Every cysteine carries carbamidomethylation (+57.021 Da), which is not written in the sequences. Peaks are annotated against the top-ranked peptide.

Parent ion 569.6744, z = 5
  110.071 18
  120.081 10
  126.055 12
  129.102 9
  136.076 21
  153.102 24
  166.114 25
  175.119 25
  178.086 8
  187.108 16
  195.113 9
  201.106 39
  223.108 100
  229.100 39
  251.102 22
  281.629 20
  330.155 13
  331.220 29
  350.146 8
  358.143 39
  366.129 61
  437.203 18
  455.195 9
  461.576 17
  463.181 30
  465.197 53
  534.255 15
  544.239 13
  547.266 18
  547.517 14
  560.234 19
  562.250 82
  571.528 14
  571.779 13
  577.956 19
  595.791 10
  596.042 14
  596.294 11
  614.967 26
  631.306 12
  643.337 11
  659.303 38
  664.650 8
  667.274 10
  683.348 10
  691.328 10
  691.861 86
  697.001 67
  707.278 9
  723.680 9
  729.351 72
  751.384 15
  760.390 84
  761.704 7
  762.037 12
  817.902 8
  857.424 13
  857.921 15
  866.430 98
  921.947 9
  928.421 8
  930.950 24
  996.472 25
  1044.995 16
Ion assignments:
a2+: 223.108
y14++: 866.430
y11++: 691.861
y12++: 760.390
b5+: 562.250
y18+++: 729.351
y17+++: 697.001
b3+: 366.129
b4+: 465.197
int PM: 229.100
int PM-CO: 201.106
int PME: 358.143
b6+: 659.303
y2+: 331.220
y2++: 166.114
y1+: 175.119
y16++: 996.472
y15++: 930.950
b2+: 251.102
immonium Y: 136.076
y14+++: 577.956
immonium H: 110.071
a4+: 437.203
y11+++: 461.576
y17++: 1044.995
y14-NH3++: 857.921
y12-H2O++: 751.384
a5+: 534.255
b5-H2O+: 544.239
y14-H2O++: 857.424
a6+: 631.306
y19+++ isotope: 762.037
y10++: 643.337
int PPMEPD: 667.274
y11-NH3++: 683.348
immonium F: 120.081
y15-H2O++: 921.947
int PP: 195.113
int PMEPDH: 707.278
int PPME: 455.195
y16+++: 664.650
y13++: 817.902
int PDH: 350.146
y19+++: 761.704
Top candidate: SYDVPPPPMEPDHPFYSNISKDRR - 99%
Precursor mass error: +0.7 ppm
Observed mass: 2843.336 Da
Stretches of unproven order: S1-Y2, F15-D22

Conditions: Species sampled: Homo sapiens. Experimental condition: material: right atrium biopsy; clinical group: mitral valve regurgitation; fraction: 6. Digestion enzyme: trypsin. Data were collected with HCD fragmentation on Q Exactive.